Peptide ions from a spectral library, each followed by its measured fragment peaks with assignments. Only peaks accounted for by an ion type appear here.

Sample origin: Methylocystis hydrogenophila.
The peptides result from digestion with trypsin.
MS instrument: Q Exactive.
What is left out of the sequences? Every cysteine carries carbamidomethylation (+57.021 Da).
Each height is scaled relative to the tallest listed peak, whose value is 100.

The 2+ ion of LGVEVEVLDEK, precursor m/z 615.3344
(86.097 100) "imm. L/I"
(102.055 8) "imm. E"
(129.102 46) "y1-H2O"
(130.086 8) "y1-NH3"
(143.118 12) "a2"
(147.113 19) "y1"
(157.097 14) "int. GV"
(171.113 47) "b2"
(201.123 32) "int. VE-CO"
(211.107 5) "int. VE-H2O"
(213.160 3) "int. VL"
(229.118 51) "int. VE"
(242.186 5) "a3"
(258.145 19) "y2-H2O"
(270.181 32) "b3"
(276.155 35) "y2"
(286.140 16) "int. GVE"
(328.186 12) "int. VEV"
(340.150 4) "int. EVE-H2O"
(342.202 3) "int. EVL"
(358.159 10) "int. EVE"
(371.230 12) "a4"
(373.171 3) "y3-H2O"
(381.214 6) "b4-H2O"
(385.208 7) "int. GVEV"
(391.182 33) "y3"
(399.225 24) "b4"
(457.229 17) "int. VEVE"
(498.293 4) "b5"
(504.266 35) "y4"
(585.323 4) "y5-H2O"
(603.336 33) "y5"
(606.325 4) "precursor-H2O++"
(627.335 5) "b6"
(714.367 9) "y6-H2O"
(726.399 3) "b7"
(732.377 61) "y6"
(831.445 82) "y7"
(942.476 17) "y8-H2O"
(960.488 93) "y8"
(1059.558 17) "y9"
(1098.566 3) "y10-H2O"
(1116.578 57) "y10"
Confidence: 99%

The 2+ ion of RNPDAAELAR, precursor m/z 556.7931
(84.045 10) "imm. E-H2O"
(86.097 47) "imm. L/I"
(87.056 16) "imm. N"
(102.056 11) "imm. E"
(112.087 14) "imm. R-NH3"
(157.108 28) "y1-H2O"
(158.093 12) "y1-NH3"
(175.119 81) "y1"
(229.130 15) "y2-NH3"
(254.125 11) "b2-NH3"
(271.150 15) "b2"
(359.240 26) "y3"
(483.230 43) "b4"
(547.781 59) "precursor-H2O++"
(548.281 100) "precursor-NH3++"
(630.360 38) "y6"
(737.315 4) "b7-NH3"
(754.348 32) "b7"
(842.438 31) "y8"
(867.434 14) "b8"
(910.473 7) "a9"
(938.474 19) "b9"
(939.459 10) "y9-NH3"
(956.480 24) "y9"
Confidence: 99%

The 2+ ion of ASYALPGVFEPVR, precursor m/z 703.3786
(102.056 1) "imm. E"
(120.081 5) "imm. F"
(136.076 17) "imm. Y"
(155.082 2) "int. PG"
(157.133 4) "int. AL-CO"
(159.076 2) "b2"
(175.119 5) "y1"
(183.149 1) "int. LP-CO"
(185.128 7) "int. AL"
(197.129 1) "int. PV"
(207.113 1) "int. YA-CO"
(211.145 1) "int. LP"
(227.102 1) "int. EP"
(235.108 4) "int. YA"
(251.103 2) "int. SY"
(254.150 2) "int. PGV"
(277.118 2) "int. FE"
(304.129 16) "b3-H2O"
(322.140 21) "b3"
(348.194 1) "int. YAL"
(365.182 4) "a4"
(371.240 5) "y3"
(375.167 2) "b4-H2O"
(393.177 22) "b4"
(435.223 3) "int. SYAL"
(450.751 9) "y8++"
(478.268 4) "a5"
(488.252 3) "b5-H2O"
(500.283 2) "y4"
(506.263 3) "b5"
(507.292 2) "y9++"
(530.260 1) "int. PGVFE"
(647.353 5) "y5"
(694.866 1) "precursor-NH3++"
(746.420 2) "y6"
(803.443 5) "y7"
(883.467 2) "y8-NH3"
(900.494 100) "y8"
(1013.579 7) "y9"
(1084.612 5) "y10"
Confidence: 99%

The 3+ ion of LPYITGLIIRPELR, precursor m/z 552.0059
(136.076 10) "imm. Y"
(175.119 6) "y1"
(183.149 11) "a2"
(211.144 9) "b2"
(233.128 28) "int. PY-CO"
(249.160 6) "int. YI-CO"
(261.123 22) "int. PY"
(272.161 1) "int. ITG"
(277.154 2) "int. YI"
(288.203 23) "y2"
(374.208 8) "b3"
(385.244 1) "int. ITGL"
(475.256 1) "int. PYIT"
(505.331 1) "y8++"
(514.311 39) "y13+++"
(533.840 12) "y9++"
(562.350 1) "b10-NH3++"
(584.364 61) "y10++"
(631.901 2) "y11-H2O++"
(640.906 81) "y11++"
(653.370 2) "y5-NH3"
(713.429 1) "y12-H2O++"
(722.438 100) "y12++"
(766.456 3) "y6-NH3"
(770.963 34) "y13++"
(879.538 2) "y7-NH3"
(1049.645 1) "y9-NH3"
(1150.694 2) "y10-NH3"
Confidence: 99%

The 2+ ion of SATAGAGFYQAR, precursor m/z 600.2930
(84.045 5) "imm. Q-NH3"
(101.071 5) "imm. Q"
(120.081 3) "imm. F"
(129.066 4) "int. AG"
(131.082 25) "a2"
(136.076 1) "imm. Y"
(145.097 23) "int. AT-CO"
(155.082 7) "int. AT-H2O"
(159.077 30) "b2"
(173.092 18) "int. AT"
(175.119 10) "y1"
(200.103 2) "int. QA"
(212.103 7) "int. TAG-H2O"
(229.130 1) "y2-NH3"
(230.113 9) "int. TAG"
(232.129 1) "a3"
(242.113 42) "b3-H2O"
(246.156 7) "y2"
(260.124 25) "b3"
(301.151 4) "int. ATAG"
(313.150 22) "b4-H2O"
(331.162 2) "b4"
(357.186 1) "y3-NH3"
(370.171 11) "b5-H2O"
(374.213 6) "y3"
(388.184 4) "b5"
(441.207 7) "b6-H2O"
(470.735 1) "y9++"
(498.225 2) "b7-H2O"
(512.254 8) "y10-H2O++"
(520.252 1) "y4-NH3"
(537.277 20) "y4"
(591.290 2) "precursor-H2O++"
(684.345 13) "y5"
(741.368 72) "y6"
(812.404 31) "y7"
(852.397 3) "y8-NH3"
(869.426 100) "y8"
(940.463 42) "y9"
(1041.516 14) "y10"
Confidence: 99%